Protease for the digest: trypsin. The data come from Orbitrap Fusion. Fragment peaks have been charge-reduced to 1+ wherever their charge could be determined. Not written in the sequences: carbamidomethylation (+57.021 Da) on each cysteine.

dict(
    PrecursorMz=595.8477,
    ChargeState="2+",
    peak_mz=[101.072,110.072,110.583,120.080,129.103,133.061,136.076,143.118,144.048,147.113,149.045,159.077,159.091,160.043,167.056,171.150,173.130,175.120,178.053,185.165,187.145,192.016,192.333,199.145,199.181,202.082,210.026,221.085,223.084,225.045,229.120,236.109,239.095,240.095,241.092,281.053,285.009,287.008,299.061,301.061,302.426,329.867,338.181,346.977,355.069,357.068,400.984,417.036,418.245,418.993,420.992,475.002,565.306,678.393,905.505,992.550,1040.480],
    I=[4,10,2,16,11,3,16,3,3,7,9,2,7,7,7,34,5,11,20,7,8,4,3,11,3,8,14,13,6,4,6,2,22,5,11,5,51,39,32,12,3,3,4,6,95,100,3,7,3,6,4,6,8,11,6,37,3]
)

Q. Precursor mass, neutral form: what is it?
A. 1189.681 Da. Working: subtract the proton mass 1.00728 from the m/z, then multiply by 2.

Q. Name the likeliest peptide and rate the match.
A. VVSNLLQVYR, probability 99%

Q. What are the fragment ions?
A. [(175.120, "y1+"), (338.181, "y2+"), (565.306, "y4+"), (678.393, "y5+"), (905.505, "y7+"), (992.550, "y8+"), (199.145, "b2+"), (171.150, "a2+"), (101.072, "immonium Q"), (136.076, "immonium Y")]

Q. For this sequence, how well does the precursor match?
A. m/z (calc) = 595.8482; error = -0.9 ppm.